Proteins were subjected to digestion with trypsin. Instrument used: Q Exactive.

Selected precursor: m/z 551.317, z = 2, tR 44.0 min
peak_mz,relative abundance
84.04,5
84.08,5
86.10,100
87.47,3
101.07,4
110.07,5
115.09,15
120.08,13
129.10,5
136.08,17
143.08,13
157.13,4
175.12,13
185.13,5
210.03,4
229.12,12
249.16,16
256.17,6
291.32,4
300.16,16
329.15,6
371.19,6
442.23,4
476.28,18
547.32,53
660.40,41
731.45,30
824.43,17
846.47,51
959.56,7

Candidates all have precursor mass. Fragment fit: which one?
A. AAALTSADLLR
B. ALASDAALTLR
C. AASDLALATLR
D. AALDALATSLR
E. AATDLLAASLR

D. Matches (b and y ions) = 3 for A, 4 for B, 3 for C, 11 for D and 3 for E.

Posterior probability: 99%
Peaks accounted for: {"y1 +R": 175.12, "y4 +TSL": 476.28, "y5 +A": 547.32, "y6 +L": 660.40, "y7 +A": 731.45, "y8 +D": 846.47, "y9 +L": 959.56, "b2 +AA": 143.08, "b3 +L": 256.17, "b4 +D": 371.19, "b5 +A": 442.23, "a2": 115.09, "int(AL-CO)": 157.13, "int(AL)": 185.13, "int(LD)": 229.12, "int(ALD)": 300.16, "immonium L/I": 86.10}